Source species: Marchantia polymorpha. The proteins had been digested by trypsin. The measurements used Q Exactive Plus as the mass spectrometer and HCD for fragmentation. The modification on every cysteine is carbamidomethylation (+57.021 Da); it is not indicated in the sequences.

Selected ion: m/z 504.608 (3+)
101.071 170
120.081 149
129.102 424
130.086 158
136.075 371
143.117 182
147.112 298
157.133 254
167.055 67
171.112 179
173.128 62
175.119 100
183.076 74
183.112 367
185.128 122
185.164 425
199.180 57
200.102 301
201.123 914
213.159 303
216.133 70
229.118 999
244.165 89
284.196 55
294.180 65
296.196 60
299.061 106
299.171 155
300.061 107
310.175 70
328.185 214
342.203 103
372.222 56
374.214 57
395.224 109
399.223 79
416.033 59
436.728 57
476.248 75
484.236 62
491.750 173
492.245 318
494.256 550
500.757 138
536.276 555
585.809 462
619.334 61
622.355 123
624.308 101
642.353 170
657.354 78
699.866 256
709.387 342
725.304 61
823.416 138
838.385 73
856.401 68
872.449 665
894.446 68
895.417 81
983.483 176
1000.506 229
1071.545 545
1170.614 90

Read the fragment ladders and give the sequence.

The precursor has m/z 504.608 and charge 3+, which gives a neutral mass of 1510.802 Da.

Stepping through the y ions from the C-terminus, beginning from water plus a proton (19.018):
y1 147.112: +128.094 = K
y2 310.175: +163.063 = Y
y4 494.256: +184.081 = tentatively P + S, order unknown
y5 622.355: +128.099 = K
y6 709.387: +87.032 = S
y7 872.449: +163.062 = Y
y8 1000.506: +128.057 = Q
y9 1071.545: +71.039 = A
y10 1170.614: +99.069 = V
Mass difference, last y ion to MH+: 341.20 = unidentified residues

Stepping through the b ions from the N-terminus, beginning from a proton (1.007):
b2 229.118: +228.111 = tentatively D + L/I, or E + V, or M + P, order unknown
b3 342.203: +113.085 = L/I

That gives [gap 228.111]LVAQYSK[gap 184.081]YK; these steps do not settle the rest. Mass does not tell L from I, so L stands for either.

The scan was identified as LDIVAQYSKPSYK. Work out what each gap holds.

Gap 228.111 -> LD (228.111)
Gap 184.081 -> PS (184.085)
Whole peptide: calculated 1510.803 Da, measured 1510.802.

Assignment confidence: 99%
Matched peaks: y1 +K 147.112 | y2 +Y 310.175 | y4 +PS 494.256 | y5 +K 622.355 | y6 +S 709.387 | y7 +Y 872.449 | y7^2 436.728 | y8 +Q 1000.506 | y8^2 500.757 | y9 +A 1071.545 | y9^2 536.276 | y10 +V 1170.614 | y10^2 585.809 | y11^2 +I 642.353 | y12^2 +D 699.866 | b2 +LD 229.118 | b3 +I 342.203 | y1-18 129.102 | y1-17 130.086 | y4-18 476.248 | y8-17 983.483 | y8-18^2 491.750 | y8-17^2 492.245 | a2 201.123 | VA-28 internal 143.117 | VA internal 171.112 | IV-28 internal 185.164 | AQ internal 200.102 | IV internal 213.159 | SK internal 216.133 | IVA internal 284.196 | VAQ internal 299.171 | DIV internal 328.185 | DIVA internal 399.223 | immonium Q 101.071 | immonium Y 136.075